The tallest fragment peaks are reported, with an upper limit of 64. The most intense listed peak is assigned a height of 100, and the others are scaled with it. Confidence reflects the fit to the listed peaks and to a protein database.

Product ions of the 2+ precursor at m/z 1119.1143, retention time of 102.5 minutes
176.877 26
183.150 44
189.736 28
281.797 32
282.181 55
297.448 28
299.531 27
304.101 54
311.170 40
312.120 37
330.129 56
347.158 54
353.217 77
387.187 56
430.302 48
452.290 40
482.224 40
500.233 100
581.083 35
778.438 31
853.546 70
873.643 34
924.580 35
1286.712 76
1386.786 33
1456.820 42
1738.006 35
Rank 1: (+42.01)-ASEK(+42.01)PLAAVTC(+57.02)TAPVNIAVIK (90%)
Modifications: acetylation on the N-terminus, acetylation on K4 and carbamidomethylation on C11
Monoisotopic mass: 2236.2137 Da
Mass error: +0.2 ppm
Matched intensity: 62%
Cleavages seen: 7 of 20
Protein: Diphosphomevalonate decarboxylase (MVD, P53602)
Species: Homo sapiens
Precursor neutral mass: 2236.214 Da
Fragment assignments:
282.181 → int(PLA)
311.170 → int(PVN)
312.120 → b3-18
330.129 → b3
353.217 → int(PLAA)
387.187 → int(SEK(+42.01))
430.302 → y4
482.224 → b4-18
500.233 → b4
853.546 → y8
924.580 → y9
1286.712 → y12
1456.820 → y14
1738.006 → y17

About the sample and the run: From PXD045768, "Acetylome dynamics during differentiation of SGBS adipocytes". Species of origin: Homo sapiens. Sample conditions: strain: SGBS; material: differentiating adipocytes (cells); treatment: adipogenic differentiation; extract: acetyl-lysine immunoaffinity enriched peptides. The protein sample was treated with trypsin for digestion. The mass spectrometer used for acquisition was Q Exactive HF.